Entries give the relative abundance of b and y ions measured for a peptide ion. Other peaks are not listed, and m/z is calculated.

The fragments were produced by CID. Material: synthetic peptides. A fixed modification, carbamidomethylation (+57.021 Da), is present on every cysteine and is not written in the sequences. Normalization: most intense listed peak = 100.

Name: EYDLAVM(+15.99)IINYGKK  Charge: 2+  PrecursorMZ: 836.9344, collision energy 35
275.208 12 y2
332.229 12 y3
408.140 16 b3
418.255 2 y7++
491.773 5 y8++
495.293 21 y4
521.224 7 b4
541.307 7 y9++
576.826 12 y10++
592.261 35 b5
609.336 65 y5
633.368 28 y11++
690.881 21 y12++
691.330 47 b6
722.420 53 y6
763.882 5 b13++
772.413 23 y13++
951.449 16 b8
982.539 100 y8
1064.533 19 b9
1081.607 91 y9
1152.645 67 y10
1178.576 5 b10
1265.729 9 y11
1341.640 9 b11
1380.755 7 y12
1526.756 5 b13

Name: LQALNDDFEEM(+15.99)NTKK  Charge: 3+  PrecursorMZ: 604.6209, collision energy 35
242.150 7 b2
313.187 2 b3
637.334 1 y5
693.796 5 y11++
750.338 13 y12++
785.856 100 y13++
849.886 3 y14++

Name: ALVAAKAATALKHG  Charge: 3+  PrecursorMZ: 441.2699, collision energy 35
185.128 16 b2
213.098 6 y2
284.197 6 b3
313.685 3 y6++
341.193 1 y3
355.234 3 b4
384.722 1 y8++
426.271 4 b5
434.766 2 b10++
448.769 2 y9++
454.277 3 y4
484.288 15 y10++
519.806 40 y11++
525.314 3 y5
569.341 100 y12++
626.362 6 y6
696.440 1 b8
697.399 1 y7
768.436 2 y8

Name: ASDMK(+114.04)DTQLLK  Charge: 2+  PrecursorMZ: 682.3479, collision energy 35
260.197 18 y2
274.103 11 b3
301.697 3 y5++
359.211 2 y6++
373.281 23 y3
405.144 6 b4
432.182 1 b7++
480.280 19 y7++
496.211 2 b8++
501.340 20 y4
545.800 97 y8++
552.753 5 b9++
602.387 52 y5
603.313 100 y9++
609.295 1 b10++
647.282 84 b5
717.414 94 y6
762.309 22 b6
863.356 12 b7
959.552 67 y7
991.415 20 b8
1090.593 12 y8
1104.499 32 b9
1205.620 3 y9
1217.583 58 b10

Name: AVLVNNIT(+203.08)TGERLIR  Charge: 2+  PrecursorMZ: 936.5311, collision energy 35
284.197 8 b3
288.203 5 y2
383.265 7 b4
401.287 38 y3
422.754 1 y7++
497.308 19 b5
557.388 79 y4
611.351 11 b6
631.359 9 y9++
686.431 4 y5
688.381 55 y10++
724.435 20 b7
736.391 7 b12++
743.452 16 y6
745.402 23 y11++
792.933 3 b13++
794.936 42 y12++
844.500 17 y7
849.475 6 b14++
851.478 19 y13++
901.013 15 y14++
1028.562 1 b8
1129.610 2 b9
1148.627 27 y8
1261.711 11 y9
1315.674 2 b11
1375.754 5 y10
1471.775 21 b12
1489.797 13 y11
1584.859 6 b13
1588.865 3 y12
1697.943 100 b14
1701.949 2 y13

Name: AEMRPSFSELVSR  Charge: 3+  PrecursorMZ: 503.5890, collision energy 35
175.119 12 y1
181.113 1 y3++
201.087 21 b2
237.655 5 y4++
244.618 8 b4++
262.151 31 y2
293.144 2 b5++
302.177 3 y5++
332.127 7 b3
336.660 4 b6++
345.693 11 y6++
361.219 73 y3
410.195 16 b7++
419.227 7 y7++
453.711 36 b8++
462.743 4 y8++
474.303 60 y4
488.229 36 b4
518.232 46 b9++
574.774 100 b10++
589.320 14 y10++
603.346 20 y5
624.308 31 b11++
654.840 79 y11++
667.824 8 b12++
672.313 6 b6
690.378 14 y6
719.361 5 y12++
819.382 13 b7
837.446 3 y7
906.414 7 b8
1035.456 12 b9
1148.541 2 b10

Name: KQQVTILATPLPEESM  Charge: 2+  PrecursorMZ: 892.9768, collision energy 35
366.133 3 y3
385.219 1 b3
441.774 2 b8++
484.288 8 b4
540.824 1 b10++
585.336 9 b5
592.228 66 y5
597.366 2 b11++
698.420 39 b6
705.312 5 y6
710.414 10 b13++
774.935 14 b14++
802.365 100 y7
811.504 41 b7
818.451 20 b15++
882.541 51 b8
903.413 49 y8
974.450 28 y9
983.588 87 b9
1080.641 3 b10
1087.534 42 y10
1193.725 66 b11
1200.618 15 y11
1301.666 9 y12
1400.734 2 y13
1419.821 2 b13
1528.793 1 y14

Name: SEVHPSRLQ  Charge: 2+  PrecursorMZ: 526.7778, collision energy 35
217.082 4 b2
300.677 3 y5++
369.206 27 y6++
397.201 2 b7++
416.262 1 y3
418.741 16 y7++
453.209 32 b4
503.294 3 y4
600.346 100 y5
737.405 9 y6
793.395 1 b7
836.474 2 y7
906.479 2 b8

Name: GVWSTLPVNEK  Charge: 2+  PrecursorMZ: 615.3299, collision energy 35
276.155 3 y2
343.176 7 b3
390.198 9 y3
400.729 1 y7++
430.208 9 b4
531.256 9 b5
537.285 43 y9++
586.320 100 y5
644.340 54 b6
699.404 40 y6
800.451 16 y7
840.461 6 b8
887.483 19 y8
954.504 5 b9
1073.563 3 y9
1083.547 3 b10

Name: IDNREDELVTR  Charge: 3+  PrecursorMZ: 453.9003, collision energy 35
175.119 3 y1
188.121 2 y3++
229.118 11 b2
244.663 7 y4++
276.167 31 y2
314.656 2 b5++
372.170 18 b6++
375.235 83 y3
436.691 32 b7++
488.319 34 y4
493.233 36 b8++
499.262 2 b4
509.270 3 y8++
542.767 5 b9++
566.291 100 y9++
593.291 2 b10++
617.362 9 y5
623.805 75 y10++
628.305 4 b5
732.389 3 y6
743.332 5 b6
872.374 26 b7
985.458 5 b8

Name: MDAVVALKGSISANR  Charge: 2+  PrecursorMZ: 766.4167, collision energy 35
247.075 4 b2
318.112 10 b3
360.199 1 y3
414.736 1 b8++
417.180 9 b4
443.247 2 b9++
447.231 8 y4
473.277 2 y9++
508.796 5 y10++
516.249 4 b5
558.330 12 y11++
560.315 6 y5
587.286 13 b6
607.864 6 y12++
622.339 1 b13++
643.383 42 y13++
647.347 12 y6
700.370 17 b7
704.369 100 y7
828.465 3 b8
832.464 50 y8
885.486 7 b9
945.548 27 y9
972.518 5 b10
1016.585 46 y10
1085.602 2 b11
1115.653 24 y11
1172.634 2 b12
1214.722 1 y12
1243.672 2 b13
1357.714 7 b14

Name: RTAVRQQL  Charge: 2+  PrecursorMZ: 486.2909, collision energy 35
258.156 11 b2
260.160 8 y2
292.685 38 b5++
322.198 1 y5++
329.193 16 b3
356.714 66 b6++
357.716 6 y6++
388.219 12 y3
408.240 67 y7++
420.744 100 b7++
428.262 99 b4
544.320 8 y4
584.363 44 b5
643.389 16 y5
712.421 7 b6
714.426 43 y6
815.473 98 y7
840.480 2 b7

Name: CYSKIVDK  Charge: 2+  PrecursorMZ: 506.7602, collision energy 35
147.113 4 y1
262.140 26 y2
324.101 21 b2
326.660 1 b5++
345.213 2 y6++
361.208 25 y3
376.194 2 b6++
411.133 20 b3
426.745 10 y7++
433.707 9 b7++
474.292 33 y4
539.228 4 b4
602.387 18 y5
652.312 18 b5
689.419 100 y6
751.381 36 b6
852.483 5 y7
866.408 58 b7

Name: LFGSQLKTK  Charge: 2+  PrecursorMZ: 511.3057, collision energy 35
245.173 10 y4++
248.160 7 y2
261.160 13 b2
318.181 4 b3
376.255 5 y3
381.229 18 y7++
405.213 1 b4
454.764 48 y8++
489.340 9 y4
533.272 2 b5
617.398 6 y5
646.356 5 b6
704.430 8 y6
761.452 100 y7
774.451 8 b7
875.499 6 b8
908.520 6 y8